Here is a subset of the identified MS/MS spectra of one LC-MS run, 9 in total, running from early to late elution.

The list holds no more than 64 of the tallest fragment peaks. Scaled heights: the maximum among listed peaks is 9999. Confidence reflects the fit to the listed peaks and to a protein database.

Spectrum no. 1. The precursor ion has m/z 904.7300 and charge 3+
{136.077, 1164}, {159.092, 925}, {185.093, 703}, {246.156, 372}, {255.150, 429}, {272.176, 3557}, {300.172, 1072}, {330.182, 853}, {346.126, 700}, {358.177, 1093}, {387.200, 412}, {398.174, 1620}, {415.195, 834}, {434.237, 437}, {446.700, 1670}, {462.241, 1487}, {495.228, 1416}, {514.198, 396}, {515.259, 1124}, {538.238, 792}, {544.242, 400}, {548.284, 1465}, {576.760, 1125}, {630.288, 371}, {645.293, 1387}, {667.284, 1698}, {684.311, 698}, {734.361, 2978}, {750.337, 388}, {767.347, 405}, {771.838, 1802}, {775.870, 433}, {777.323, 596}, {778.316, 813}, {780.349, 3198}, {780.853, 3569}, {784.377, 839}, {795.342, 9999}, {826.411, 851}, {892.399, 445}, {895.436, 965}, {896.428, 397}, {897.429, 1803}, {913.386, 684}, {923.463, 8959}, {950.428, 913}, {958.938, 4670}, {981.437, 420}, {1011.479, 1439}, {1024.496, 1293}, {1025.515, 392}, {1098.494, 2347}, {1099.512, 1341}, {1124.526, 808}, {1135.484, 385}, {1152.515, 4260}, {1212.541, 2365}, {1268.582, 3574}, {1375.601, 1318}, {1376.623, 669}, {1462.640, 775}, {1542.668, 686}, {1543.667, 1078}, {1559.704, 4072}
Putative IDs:
1. AGGSHQEQPPYPSYNSNYWNSTAR with an M+1 precursor: 90%
Chemical formula: C118H163N35O40
Labelled peaks:
136.077  immonium Y
159.092  immonium W
185.093  int. PS
246.156  y2
330.182  y3-NH3
358.177  int. PPY
398.174  b8(2+)
434.237  y4
446.700  b9(2+)
495.228  b10(2+)
538.238  b6
548.284  y5
576.760  b11(2+)
667.284  b7
734.361  y6
750.337  b14(2+)
767.347  a8
771.838  y13-NH3(2+)
777.323  b8-H2O
778.316  b8-NH3
780.349  y13(2+)
780.853  y13(2+) isotope
795.342  b8
892.399  b9
897.429  y7
950.428  y16-NH3(2+)
958.938  y16(2+)
1011.479  y8
1098.494  y9
1135.484  b11-NH3
1152.515  b11
1212.541  y10
1375.601  y11
1462.640  y12
1542.668  y13-NH3
1543.667  y13-NH3 isotope
1559.704  y13

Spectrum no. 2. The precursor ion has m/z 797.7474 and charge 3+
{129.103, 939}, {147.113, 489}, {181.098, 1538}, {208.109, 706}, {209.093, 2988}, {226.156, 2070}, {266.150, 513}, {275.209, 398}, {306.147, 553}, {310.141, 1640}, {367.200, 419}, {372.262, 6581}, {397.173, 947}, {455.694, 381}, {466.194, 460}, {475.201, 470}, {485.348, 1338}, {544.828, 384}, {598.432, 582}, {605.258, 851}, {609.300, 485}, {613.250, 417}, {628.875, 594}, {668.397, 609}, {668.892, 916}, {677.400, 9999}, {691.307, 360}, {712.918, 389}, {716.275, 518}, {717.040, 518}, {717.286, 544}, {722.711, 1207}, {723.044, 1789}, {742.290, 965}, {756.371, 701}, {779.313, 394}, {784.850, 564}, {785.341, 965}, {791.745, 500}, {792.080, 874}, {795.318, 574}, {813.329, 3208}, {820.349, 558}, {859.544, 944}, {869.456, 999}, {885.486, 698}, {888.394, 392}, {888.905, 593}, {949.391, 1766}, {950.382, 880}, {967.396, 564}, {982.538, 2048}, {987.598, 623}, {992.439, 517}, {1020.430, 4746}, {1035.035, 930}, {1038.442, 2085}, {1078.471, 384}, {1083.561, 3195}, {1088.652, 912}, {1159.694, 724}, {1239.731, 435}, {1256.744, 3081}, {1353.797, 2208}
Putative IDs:
1. QPPPDSSEEAPPATQNFIIPKK: 99%
Chemical formula: C107H167N27O35
Labelled peaks:
129.103  y1-H2O
147.113  y1
208.109  b2-H2O
209.093  b2-NH3
226.156  int. PK
266.150  int. APP
275.209  y2
306.147  b3-NH3
310.141  int. PPD
367.200  int. PPAT
372.262  y3
397.173  int. PPDS
485.348  y4
544.828  y9(2+)
598.432  y5
605.258  b6-NH3
609.300  int. PPATQN
613.250  int. PPDSSE
628.875  y11(2+)
668.397  y12-H2O(2+)
668.892  y12-NH3(2+)
677.400  y12(2+)
691.307  b7-H2O
712.918  y13(2+)
722.711  y20(3+)
723.044  y20(3+) isotope
791.745  parent-H2O(3+)
792.080  parent-H2O(3+) isotope
820.349  b8-H2O
859.544  y7
885.486  y16(2+)
949.391  b9-H2O
950.382  b9-NH3
967.396  b9
987.598  y8
1020.430  b10-H2O
1035.035  y19(2+)
1038.442  b10
1083.561  y20(2+)
1088.652  y9
1159.694  y10
1256.744  y11
1353.797  y12

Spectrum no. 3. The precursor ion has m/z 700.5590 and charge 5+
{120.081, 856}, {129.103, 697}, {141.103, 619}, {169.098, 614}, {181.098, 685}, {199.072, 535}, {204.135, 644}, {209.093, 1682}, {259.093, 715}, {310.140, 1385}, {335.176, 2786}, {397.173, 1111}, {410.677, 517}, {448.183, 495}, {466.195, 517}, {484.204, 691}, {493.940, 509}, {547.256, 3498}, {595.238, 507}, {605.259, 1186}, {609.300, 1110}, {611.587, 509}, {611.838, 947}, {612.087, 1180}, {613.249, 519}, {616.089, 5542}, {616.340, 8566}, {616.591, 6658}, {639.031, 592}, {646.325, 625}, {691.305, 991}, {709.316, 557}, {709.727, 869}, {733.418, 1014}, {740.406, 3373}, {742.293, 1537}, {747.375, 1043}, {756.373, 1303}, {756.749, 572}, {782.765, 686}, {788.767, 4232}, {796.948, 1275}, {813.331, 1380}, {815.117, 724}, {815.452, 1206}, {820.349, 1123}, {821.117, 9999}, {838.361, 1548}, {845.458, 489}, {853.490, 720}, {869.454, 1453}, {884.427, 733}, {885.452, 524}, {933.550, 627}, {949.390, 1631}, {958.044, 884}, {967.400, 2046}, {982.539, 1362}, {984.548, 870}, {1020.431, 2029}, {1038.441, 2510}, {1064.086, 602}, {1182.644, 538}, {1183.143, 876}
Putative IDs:
1. QPPPDSSEEAPPATQNFIIPKKEIHTVPDMGK: 90%
Chemical formula: C155H244N40O50S
Labelled peaks:
120.081  immonium F
129.103  y1-H2O
141.103  int. AP-CO
169.098  int. AP
204.135  y2
209.093  b2-NH3
259.093  int. EE
310.140  int. PPD
335.176  y3
397.173  int. PPDS
484.204  int. PPDSS
493.940  y13(3+)
547.256  y5
605.259  b6-NH3
609.300  int. PPATQN
613.249  int. PPDSSE
646.325  y6
691.305  b7-H2O
709.316  b7
740.406  y13(2+)
747.375  y7
788.767  y21(3+)
796.948  y14(2+)
820.349  b8-H2O
821.117  y22(3+)
838.361  b8
853.490  y15(2+)
884.427  y8
949.390  b9-H2O
967.400  b9
1020.431  b10-H2O
1038.441  b10
1182.644  y21(2+)
1183.143  y21(2+) isotope

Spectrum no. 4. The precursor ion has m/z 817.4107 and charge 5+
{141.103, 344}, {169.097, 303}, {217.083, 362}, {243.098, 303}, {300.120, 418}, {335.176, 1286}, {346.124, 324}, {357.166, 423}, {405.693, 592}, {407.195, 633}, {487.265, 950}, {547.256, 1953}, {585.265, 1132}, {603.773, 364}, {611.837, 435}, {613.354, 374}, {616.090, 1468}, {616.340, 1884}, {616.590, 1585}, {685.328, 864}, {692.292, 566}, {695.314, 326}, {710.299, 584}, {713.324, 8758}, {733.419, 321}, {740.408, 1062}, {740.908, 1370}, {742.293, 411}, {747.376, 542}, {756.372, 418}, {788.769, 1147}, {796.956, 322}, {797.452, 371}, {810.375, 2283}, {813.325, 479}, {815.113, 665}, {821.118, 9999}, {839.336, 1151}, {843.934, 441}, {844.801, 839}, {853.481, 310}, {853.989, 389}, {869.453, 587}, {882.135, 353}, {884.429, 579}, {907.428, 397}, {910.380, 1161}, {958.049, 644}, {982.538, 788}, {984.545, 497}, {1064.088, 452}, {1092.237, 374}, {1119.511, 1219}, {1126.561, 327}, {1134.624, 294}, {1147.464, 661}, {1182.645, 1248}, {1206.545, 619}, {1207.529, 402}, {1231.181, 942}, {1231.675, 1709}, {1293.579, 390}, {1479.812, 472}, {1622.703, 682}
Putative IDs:
1. (ac)-AEGERQPPPDSSEEAPPATQNFIIPKKEIHTVPDMGK: 99%
Chemical formula: C178H280N48O60S
Labelled peaks:
141.103  int. AP-CO
169.097  int. AP
217.083  int. SE
243.098  b2
300.120  b3
335.176  y3
346.124  int. SEE
357.166  b6(2+)
405.693  b7(2+)
407.195  int. PPPD
547.256  y5
585.265  b5
603.773  b11(2+)
685.328  a6
695.314  b6-H2O
713.324  b6
740.408  y13(2+)
740.908  y13(2+) isotope
747.376  y7
788.769  y21(3+)
796.956  y14(2+)
797.452  y14(2+) isotope
810.375  b7
821.118  y22(3+)
844.801  y23(3+)
853.481  y15(2+)
853.989  y15(2+) isotope
884.429  y8
907.428  b8
1119.511  b10
1126.561  y10
1182.645  y21(2+)
1206.545  b11
1231.181  y22(2+)
1231.675  y22(2+) isotope
1293.579  b12
1479.812  y13
1622.703  b15

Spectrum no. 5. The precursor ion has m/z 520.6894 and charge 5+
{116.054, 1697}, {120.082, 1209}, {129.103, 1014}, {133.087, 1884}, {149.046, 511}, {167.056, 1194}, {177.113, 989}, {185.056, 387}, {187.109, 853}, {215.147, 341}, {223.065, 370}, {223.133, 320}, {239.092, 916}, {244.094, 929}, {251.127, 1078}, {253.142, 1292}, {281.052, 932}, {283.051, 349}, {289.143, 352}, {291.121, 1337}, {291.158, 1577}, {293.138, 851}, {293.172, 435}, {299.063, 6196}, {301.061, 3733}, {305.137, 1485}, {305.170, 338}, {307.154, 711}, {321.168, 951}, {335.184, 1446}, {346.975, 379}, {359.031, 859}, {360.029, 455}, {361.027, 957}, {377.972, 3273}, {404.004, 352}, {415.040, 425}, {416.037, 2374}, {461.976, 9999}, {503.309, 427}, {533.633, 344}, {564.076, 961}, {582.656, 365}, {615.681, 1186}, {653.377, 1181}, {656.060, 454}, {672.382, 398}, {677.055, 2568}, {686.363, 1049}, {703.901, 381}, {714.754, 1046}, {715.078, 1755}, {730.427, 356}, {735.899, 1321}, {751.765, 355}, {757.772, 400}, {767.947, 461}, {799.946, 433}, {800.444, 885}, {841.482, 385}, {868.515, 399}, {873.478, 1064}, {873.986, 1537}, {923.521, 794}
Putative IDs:
1. VDDQIAIVFKVFNRYLEVM(ox)RK: 90%
Chemical formula: C119H191N31O32S
Labelled peaks:
120.082  immonium F
129.103  y1-H2O
187.109  a2
533.633  y12(3+)
582.656  y13(3+)
615.681  y14(3+)
653.377  y15(3+)
677.055  y16(3+)
686.363  y10(2+)
703.901  y11-CH4SO(2+)
714.754  y17(3+)
735.899  y11(2+)
767.947  y12-CH4SO(2+)
799.946  y12(2+)
841.482  y13-CH4SO(2+)
873.478  y13(2+)
873.986  y13(2+) isotope

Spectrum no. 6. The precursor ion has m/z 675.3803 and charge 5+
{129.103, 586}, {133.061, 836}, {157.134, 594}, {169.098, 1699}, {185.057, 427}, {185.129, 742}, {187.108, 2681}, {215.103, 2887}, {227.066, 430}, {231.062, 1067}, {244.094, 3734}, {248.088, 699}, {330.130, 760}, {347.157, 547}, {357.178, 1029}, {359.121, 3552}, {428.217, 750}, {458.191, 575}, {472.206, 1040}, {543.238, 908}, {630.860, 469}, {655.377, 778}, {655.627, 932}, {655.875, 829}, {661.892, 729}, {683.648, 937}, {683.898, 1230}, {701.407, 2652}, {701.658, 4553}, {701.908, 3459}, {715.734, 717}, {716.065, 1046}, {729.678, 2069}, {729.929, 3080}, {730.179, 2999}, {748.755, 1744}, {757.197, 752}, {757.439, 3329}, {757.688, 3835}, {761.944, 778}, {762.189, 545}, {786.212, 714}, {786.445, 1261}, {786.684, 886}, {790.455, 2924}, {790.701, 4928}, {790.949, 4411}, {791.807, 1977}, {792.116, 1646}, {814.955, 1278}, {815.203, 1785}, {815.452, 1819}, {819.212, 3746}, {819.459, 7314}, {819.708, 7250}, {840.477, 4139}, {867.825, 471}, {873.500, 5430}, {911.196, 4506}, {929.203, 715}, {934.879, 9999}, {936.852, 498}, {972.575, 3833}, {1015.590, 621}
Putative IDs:
1. VDDQIAIVFKVFNRYLEVMRKLQKTYR: 90%
Chemical formula: C155H250N42O40S
Labelled peaks:
187.108  a2
215.103  b2
330.130  b3
357.178  int. DQI
359.121  int. DDQ
428.217  int. DQIA
458.191  b4
472.206  int. DDQI
661.892  y10(2+)
715.734  y16(3+)
716.065  y16(3+) isotope
748.755  y17(3+)
790.455  y6-H2O
840.477  y19(3+)
873.500  y20(3+)
911.196  y21(3+)
934.879  y22(3+)
972.575  y23(3+)

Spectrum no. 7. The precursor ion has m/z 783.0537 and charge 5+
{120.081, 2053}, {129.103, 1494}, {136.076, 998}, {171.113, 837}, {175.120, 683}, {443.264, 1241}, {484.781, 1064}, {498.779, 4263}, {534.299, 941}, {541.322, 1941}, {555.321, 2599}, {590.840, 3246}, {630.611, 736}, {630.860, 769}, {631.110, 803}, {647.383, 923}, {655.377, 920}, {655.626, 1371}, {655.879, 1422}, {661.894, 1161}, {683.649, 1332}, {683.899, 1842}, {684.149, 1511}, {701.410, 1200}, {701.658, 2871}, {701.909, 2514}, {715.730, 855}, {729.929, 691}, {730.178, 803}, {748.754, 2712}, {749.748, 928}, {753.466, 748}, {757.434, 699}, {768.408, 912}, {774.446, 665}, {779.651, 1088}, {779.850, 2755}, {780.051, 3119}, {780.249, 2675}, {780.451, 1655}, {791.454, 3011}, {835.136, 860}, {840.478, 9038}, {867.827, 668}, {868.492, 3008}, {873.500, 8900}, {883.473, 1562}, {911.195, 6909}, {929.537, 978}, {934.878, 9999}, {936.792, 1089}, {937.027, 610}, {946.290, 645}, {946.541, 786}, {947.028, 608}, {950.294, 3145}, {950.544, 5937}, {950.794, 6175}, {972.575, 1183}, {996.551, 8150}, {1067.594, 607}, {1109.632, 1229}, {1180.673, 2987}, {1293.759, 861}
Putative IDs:
1. IGVLRVDDQIAIVFKVFNRYLEVMRKLQKTYR: 90%
Chemical formula: C180H296N50O45S
Labelled peaks:
120.081  immonium F
136.076  immonium Y
171.113  b2
175.120  y1
498.779  b9(2+)
555.321  b10(2+)
590.840  b11(2+)
647.383  b12(2+)
661.894  y10(2+)
715.730  y16(3+)
748.754  y17(3+)
753.466  b7
774.446  y12-NH3(2+)
779.651  parent-NH3(5+)
779.850  parent-NH3(5+) isotope
780.051  parent-NH3(5+) 2nd isotope
780.249  parent-NH3(5+) 3rd isotope
791.454  y18(3+)
840.478  y19(3+)
868.492  b8
873.500  y20(3+)
911.195  y21(3+)
934.878  y22(3+)
972.575  y23(3+)
996.551  b9
1109.632  b10
1180.673  b11
1293.759  b12

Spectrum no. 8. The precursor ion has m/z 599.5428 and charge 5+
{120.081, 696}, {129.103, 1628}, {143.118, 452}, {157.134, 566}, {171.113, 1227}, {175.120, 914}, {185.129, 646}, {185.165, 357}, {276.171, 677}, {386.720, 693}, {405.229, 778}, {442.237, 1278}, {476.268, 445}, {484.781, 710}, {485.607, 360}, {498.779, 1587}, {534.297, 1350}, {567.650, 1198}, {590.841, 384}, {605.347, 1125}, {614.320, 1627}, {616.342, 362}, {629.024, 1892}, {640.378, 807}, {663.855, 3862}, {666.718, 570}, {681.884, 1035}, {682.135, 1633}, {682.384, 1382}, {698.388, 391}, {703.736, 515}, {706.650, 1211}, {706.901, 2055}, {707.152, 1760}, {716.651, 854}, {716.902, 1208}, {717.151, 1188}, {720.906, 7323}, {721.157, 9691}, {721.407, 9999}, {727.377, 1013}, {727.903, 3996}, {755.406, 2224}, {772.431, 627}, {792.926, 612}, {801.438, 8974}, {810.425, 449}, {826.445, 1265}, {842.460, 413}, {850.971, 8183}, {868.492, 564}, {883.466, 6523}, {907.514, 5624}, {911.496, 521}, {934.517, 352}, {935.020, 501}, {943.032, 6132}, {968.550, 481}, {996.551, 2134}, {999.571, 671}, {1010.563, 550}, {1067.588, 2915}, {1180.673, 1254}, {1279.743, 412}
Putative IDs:
1. IGVLRVDDQIAIVFKVFNRYLEVMR: 99%
Chemical formula: C138H225N37O35S
Labelled peaks:
120.081  immonium F
143.118  a2
157.134  int. IA-CO
171.113  b2
175.120  y1
185.129  int. IA
276.171  int. FK
405.229  y3
485.607  y11(3+)
498.779  b9(2+)
567.650  y13(3+)
590.841  b11(2+)
605.347  y14(3+)
614.320  y9(2+)
629.024  y15(3+)
663.855  y10(2+)
666.718  y16(3+)
727.903  y11(2+)
792.926  y12-NH3(2+)
801.438  y12(2+)
810.425  y6
842.460  y13-NH3(2+)
850.971  y13(2+)
868.492  b8
907.514  y14(2+)
934.517  y15-NH3(2+)
935.020  y15-NH3(2+) isotope
943.032  y15(2+)
968.550  a9
996.551  b9
999.571  y16(2+)
1180.673  b11

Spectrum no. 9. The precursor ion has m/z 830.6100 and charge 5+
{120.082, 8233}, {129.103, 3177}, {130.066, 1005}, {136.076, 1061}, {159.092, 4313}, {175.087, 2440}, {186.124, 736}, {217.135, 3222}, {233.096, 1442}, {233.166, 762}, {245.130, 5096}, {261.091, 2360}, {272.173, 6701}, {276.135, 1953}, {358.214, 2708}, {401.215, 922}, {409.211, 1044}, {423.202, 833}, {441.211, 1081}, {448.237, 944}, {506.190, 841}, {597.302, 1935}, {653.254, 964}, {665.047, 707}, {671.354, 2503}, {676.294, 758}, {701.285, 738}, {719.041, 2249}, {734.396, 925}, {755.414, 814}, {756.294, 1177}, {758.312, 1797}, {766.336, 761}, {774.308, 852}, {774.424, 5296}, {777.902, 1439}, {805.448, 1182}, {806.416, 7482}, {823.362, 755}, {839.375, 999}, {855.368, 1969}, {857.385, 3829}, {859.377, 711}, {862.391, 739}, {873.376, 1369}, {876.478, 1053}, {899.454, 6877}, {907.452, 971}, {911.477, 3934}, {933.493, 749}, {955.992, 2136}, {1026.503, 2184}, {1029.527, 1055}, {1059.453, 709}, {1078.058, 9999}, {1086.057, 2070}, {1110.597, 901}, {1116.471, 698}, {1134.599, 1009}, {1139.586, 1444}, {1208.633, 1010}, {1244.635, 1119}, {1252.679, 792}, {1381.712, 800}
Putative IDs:
1. M(ox)EPAGSQGVWGLDDFQFLPFIWGSSQLIDHPYLEPR: 85%
2. other: 15%
Chemical formula: C193H274N46O55S
Labelled peaks:
120.082  immonium F
136.076  immonium Y
159.092  immonium W
217.135  int. PF-CO
245.130  int. PF
272.173  y2
276.135  int. FQ
358.214  int. FLP
401.215  y3
423.202  int. FQF
441.211  int. PAGSQ
506.190  int. DDFQ
719.041  y18(3+)
734.396  y12(2+)
756.294  b8-H2O
774.308  b8
774.424  y6
777.902  y13(2+)
806.416  y14(2+)
855.368  b9-H2O
873.376  b9
899.454  y15(2+)
911.477  y7
955.992  y16(2+)
1026.503  y8
1029.527  y17(2+)
1059.453  b10
1078.058  y18(2+)
1116.471  b11
1134.599  y19(2+)
1139.586  y9
1252.679  y10

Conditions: Sample origin: Homo sapiens. Digestion enzyme: trypsin. Precursors were fragmented using HCD.